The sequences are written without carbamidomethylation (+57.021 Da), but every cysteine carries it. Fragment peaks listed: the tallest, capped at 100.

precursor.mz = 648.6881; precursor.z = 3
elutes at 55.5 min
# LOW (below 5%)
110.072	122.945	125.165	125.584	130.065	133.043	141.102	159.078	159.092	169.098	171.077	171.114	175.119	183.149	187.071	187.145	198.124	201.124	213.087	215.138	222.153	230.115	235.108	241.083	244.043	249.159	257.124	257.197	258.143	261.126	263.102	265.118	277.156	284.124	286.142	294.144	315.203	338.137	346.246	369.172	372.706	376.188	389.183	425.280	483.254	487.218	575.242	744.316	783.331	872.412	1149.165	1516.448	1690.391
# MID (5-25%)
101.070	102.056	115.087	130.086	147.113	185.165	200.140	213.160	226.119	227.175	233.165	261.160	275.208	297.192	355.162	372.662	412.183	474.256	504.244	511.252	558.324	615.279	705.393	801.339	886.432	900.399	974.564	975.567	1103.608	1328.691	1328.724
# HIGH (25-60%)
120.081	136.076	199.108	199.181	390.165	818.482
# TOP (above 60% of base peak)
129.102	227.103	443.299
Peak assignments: 147.113 [y1 +K] | 275.208 [y2 +K] | 346.246 [y3 +A] | 443.299 [y4 +P] | 222.153 [y4²⁺] | 558.324 [y5 +D] | 705.393 [y6 +F] | 818.482 [y7 +L] | 974.564 [y9 +GV] | 1103.608 [y10 +E] | 1328.724 [y12 +PQ] | 227.175 [b2 +IL] | 129.102 [y1-H2O] | 130.086 [y1-NH3] | 257.197 [y2-H2O] | 199.181 [a2] | 284.124 [int. DPA] | 286.142 [int. EGV] | 297.192 [int. PAK] | 355.162 [int. PQE] | 376.188 [int. LFD] | 389.183 [int. YPQ] | 390.165 [int. PEY] | 412.183 [int. PQEG] | 487.218 [int. PEYP] | 511.252 [int. PQEGV] | 615.279 [int. PEYPQ] | 744.316 [int. PEYPQE] | 101.070 [immonium Q] | 102.056 [immonium E] | 120.081 [immonium F] | 136.076 [immonium Y] | 975.567 [y9 iso1]
Call: ILPEYPQEGVLFDPAKK, 0.99
Elemental formula: C92H142N20O26; Theoretical neutral mass: 1943.0404 Da; Matched intensity: 61%; Bond coverage: 11 of 16; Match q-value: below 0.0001; Neutral mass: 1943.042 Da

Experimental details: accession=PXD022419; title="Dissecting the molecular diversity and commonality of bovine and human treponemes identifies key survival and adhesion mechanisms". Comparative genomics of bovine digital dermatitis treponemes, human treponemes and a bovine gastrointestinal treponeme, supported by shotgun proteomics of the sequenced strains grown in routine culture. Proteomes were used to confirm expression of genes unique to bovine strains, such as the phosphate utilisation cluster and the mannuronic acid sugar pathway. Recorded for this sample: material: cell pellet. Digestion protease: trypsin. The measurements were made on Q Exactive.